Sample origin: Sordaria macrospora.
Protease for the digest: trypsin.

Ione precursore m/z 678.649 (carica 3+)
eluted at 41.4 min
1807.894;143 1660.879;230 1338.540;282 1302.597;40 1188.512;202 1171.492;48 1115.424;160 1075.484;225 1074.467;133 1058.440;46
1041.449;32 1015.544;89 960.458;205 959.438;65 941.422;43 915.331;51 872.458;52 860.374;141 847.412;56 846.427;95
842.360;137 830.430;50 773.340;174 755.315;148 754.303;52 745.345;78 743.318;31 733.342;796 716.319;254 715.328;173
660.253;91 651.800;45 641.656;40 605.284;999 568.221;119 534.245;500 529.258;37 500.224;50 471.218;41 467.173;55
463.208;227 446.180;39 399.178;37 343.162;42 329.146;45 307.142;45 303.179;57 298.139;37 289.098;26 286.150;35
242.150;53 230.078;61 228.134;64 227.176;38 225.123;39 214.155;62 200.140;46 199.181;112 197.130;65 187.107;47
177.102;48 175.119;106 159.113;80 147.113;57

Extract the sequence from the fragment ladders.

Precursor: m/z 678.649; charge: 3+; neutral mass: 2032.925 Da.

y series (read from the C-terminus; start 19.018, water plus a proton):
y1 175.119: +156.101 = R
y2 303.179: +128.060 = Q
y3 463.208: +160.029 = C(+57.02)
y4 534.245: +71.037 = A
y5 605.284: +71.039 = A
y6 733.342: +128.058 = Q
y7 846.427: +113.085 = L/I
y8 960.458: +114.031 = N
y9 1075.484: +115.026 = D
End of the y ladder to MH+: 958.45 = a gap that this step does not resolve

b series, read from the N-terminus, beginning at a proton (1.007):
b? 399.178: +398.171 = a gap that this step does not resolve
b? 500.224: +101.046 = T
b? 660.253: +160.029 = C(+57.02)
b? 773.340: +113.087 = L/I
b? 860.374: +87.034 = S
b? 959.438: +99.064 = V
b? 1074.467: +115.029 = D
b? 1188.512: +114.045 = N

These singly charged ions give only part of the sequence: <gap 398.171>TC[Carbamidomethyl]LSVDNLQAAC[Carbamidomethyl]QR. L is written for L/I.

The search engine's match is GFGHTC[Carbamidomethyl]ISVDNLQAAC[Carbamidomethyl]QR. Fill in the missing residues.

Gap 398.171 -> GFGH (398.170)
Whole peptide: calculated 2032.921 Da, measured 2032.925.

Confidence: very strong, 99%
Peak identities:
int(SV-CO) 159.113
y_1 175.119
a_2 177.102
int(SV) 187.107
int(NL-CO) 200.140
int(LQ-CO) 214.155
int(NL) 228.134
int(DN) 230.078
int(LQ) 242.150
y_2-NH3 286.150
int(C[Carbamidomethyl]Q) 289.098
y_2 303.179
int(VDN) 329.146
int(DNL) 343.162
b_4 399.178
y_3-NH3 446.180
y_3 463.208
b_9-H2O^2 471.218
b_5 500.224
y_4 534.245
y_5 605.284
b_6 660.253
b_13^2 715.328
y_6-NH3 716.319
y_6 733.342
a_7 745.345
b_7 773.340
b_8-H2O 842.360
y_7 846.427
b_8 860.374
b_9-H2O 941.422
b_9 959.438
y_8 960.458
b_10 1074.467
y_9 1075.484
b_11-NH3 1171.492
b_11 1188.512